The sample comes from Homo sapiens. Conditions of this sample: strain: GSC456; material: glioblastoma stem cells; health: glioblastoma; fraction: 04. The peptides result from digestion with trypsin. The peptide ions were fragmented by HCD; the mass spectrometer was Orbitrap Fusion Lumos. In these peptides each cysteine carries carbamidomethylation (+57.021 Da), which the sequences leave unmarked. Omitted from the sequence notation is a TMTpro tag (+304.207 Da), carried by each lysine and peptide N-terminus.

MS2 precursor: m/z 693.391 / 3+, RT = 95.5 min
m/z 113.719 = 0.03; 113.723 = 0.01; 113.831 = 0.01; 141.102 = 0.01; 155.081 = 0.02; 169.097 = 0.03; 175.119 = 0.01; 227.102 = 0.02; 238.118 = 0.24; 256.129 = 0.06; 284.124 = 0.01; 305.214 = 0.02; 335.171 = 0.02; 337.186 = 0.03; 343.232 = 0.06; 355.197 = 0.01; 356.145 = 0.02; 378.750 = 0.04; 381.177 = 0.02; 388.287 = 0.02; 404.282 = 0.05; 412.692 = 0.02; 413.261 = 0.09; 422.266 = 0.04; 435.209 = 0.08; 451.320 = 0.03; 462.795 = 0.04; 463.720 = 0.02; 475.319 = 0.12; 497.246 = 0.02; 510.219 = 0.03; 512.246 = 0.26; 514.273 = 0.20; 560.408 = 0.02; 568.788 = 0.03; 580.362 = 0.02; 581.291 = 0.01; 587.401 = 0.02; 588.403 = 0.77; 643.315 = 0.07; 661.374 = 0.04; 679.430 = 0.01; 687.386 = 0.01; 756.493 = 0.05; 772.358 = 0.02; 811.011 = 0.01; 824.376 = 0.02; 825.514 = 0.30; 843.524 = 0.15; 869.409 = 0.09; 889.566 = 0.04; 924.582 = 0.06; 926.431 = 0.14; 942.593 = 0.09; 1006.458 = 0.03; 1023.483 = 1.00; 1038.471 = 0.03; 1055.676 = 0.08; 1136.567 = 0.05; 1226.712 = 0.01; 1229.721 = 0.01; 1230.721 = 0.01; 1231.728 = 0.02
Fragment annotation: 141.102 internal PA-CO, 155.081 internal PG, 169.097 internal PA, 175.119 y1, 227.102 internal PE, 238.118 internal PAS-H2O, 256.129 internal PAS, 284.124 internal GPE, 305.214 whole tag, 355.197 internal PASV, 356.145 internal PEE, 381.177 internal PGPE, 404.282 b1, 435.209 y8++, 463.720 y9++, 475.319 b2, 497.246 y5-NH3, 510.219 internal PGPEE, 512.246 y10++, 514.273 y5, 560.408 a3, 568.788 y11++, 588.403 b3, 643.315 y6, 687.386 p-H2O+++, 756.493 b5, 772.358 y7, 825.514 b6-H2O, 843.524 b6, 869.409 y8, 924.582 b7-H2O, 926.431 y9, 942.593 b7, 1006.458 y10-NH3, 1023.483 y10, 1055.676 b8, 1136.567 y11
Assignment: VAIPASVLPGPEEPGGQR
ID confidence: high
Modifications: only the fixed ones
Explained intensity: 86%
Protein: Nestin (NES, P48681)
Location: 434-451
Stretches of unproven order: P4-A5, P14-Q17